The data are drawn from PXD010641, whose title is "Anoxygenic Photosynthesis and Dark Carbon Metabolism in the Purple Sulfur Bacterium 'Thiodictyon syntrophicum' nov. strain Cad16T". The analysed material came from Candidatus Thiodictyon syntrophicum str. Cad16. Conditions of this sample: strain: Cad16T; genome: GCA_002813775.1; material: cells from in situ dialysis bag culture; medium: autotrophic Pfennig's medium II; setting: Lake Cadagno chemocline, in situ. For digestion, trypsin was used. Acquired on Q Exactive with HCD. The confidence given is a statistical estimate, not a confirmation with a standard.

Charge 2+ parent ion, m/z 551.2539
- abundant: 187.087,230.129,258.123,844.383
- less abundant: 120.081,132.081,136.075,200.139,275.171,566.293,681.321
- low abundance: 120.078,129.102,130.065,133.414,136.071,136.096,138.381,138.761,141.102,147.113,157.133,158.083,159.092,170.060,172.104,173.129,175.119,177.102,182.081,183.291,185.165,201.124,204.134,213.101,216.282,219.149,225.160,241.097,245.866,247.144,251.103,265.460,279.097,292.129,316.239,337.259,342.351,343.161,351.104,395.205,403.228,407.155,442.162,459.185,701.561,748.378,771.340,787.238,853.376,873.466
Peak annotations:
y1+ +K	147.11
y2+ +G	204.13
y3+ +A	275.17
y4+ +Q	403.23
y5+ +Y	566.29
y6+ +D	681.32
y7+ +Y	844.38
b2+ +AW	258.12
y1-H2O+	129.10
a2+	230.13
int(YD-CO)	251.10
int(YD)	279.10
int(YQ)	292.13
int(DYQ)	407.16
int(YDY)	442.16
imm Y	136.08
imm W	159.09
Proposed peptides:
- AWYDYQAGK	almost certain, 99%
Elemental formula: C52H68N12O15
Monoisotopic mass: 1100.4927 Da
Mass error: +0.5 ppm
Bonds covered: 7 of 8
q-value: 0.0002
Protein: Uptake hydrogenase large subunit (THSYN_18905, A0A2K8UB45)
Species: Candidatus Thiodictyon
Measured neutral mass: 1100.493 Da